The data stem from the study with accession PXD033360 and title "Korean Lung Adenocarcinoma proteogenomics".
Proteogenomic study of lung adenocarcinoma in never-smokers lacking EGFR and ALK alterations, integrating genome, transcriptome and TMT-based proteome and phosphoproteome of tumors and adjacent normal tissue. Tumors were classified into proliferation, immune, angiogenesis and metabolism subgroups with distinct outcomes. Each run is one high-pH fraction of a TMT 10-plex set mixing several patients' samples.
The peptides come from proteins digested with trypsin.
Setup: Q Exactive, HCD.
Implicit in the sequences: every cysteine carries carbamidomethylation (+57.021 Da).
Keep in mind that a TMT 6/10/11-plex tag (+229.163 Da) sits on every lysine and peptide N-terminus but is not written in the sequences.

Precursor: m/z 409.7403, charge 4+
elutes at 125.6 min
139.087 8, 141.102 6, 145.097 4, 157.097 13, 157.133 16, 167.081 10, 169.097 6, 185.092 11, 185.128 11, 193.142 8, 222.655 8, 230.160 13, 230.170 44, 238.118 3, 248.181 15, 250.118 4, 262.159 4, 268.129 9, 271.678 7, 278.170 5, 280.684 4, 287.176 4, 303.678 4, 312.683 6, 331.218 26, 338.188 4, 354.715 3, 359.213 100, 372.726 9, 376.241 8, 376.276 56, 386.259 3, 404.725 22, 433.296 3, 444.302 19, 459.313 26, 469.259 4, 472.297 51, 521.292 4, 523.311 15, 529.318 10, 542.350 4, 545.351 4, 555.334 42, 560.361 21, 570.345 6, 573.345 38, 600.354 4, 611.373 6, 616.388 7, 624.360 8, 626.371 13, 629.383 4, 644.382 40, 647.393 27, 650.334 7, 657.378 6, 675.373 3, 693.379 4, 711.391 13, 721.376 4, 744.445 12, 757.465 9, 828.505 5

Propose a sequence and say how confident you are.
* EITALAPSTM(ox)K (high, 99%)

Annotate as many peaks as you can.
141.102 → int. AP-CO
157.097 → int. PS-CO
157.133 → int. AL-CO
167.081 → int. PS-H2O
169.097 → int. AP
185.092 → int. PS
185.128 → int. AL
230.160 → y2-CH4SO^2+
230.170 → cleaved tag
262.159 → y2^2+
280.684 → y3-CH4SO^2+
303.678 → y3-H2O^2+
312.683 → y3^2+
331.218 → a1
359.213 → b1
372.726 → y5-CH4SO^2+
376.276 → y1
404.725 → y5^2+
444.302 → a2
459.313 → y2-CH4SO
472.297 → b2
523.311 → y2
545.351 → a3
555.334 → b3-H2O
560.361 → y3-CH4SO
573.345 → b3
616.388 → a4
624.360 → y3
626.371 → b4-H2O
644.382 → b4
647.393 → y4-CH4SO
693.379 → y4-H2O
711.391 → y4
744.445 → y5-CH4SO
757.465 → b5
828.505 → b6

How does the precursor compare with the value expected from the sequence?
Calc. m/z 409.7402, error +0.1 ppm.

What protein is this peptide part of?
Actin, cytoplasmic 2 (ACTG1, P63261), residues 316 to 326 (shared; other genes: 5).

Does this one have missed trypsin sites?
Missed sites: 0.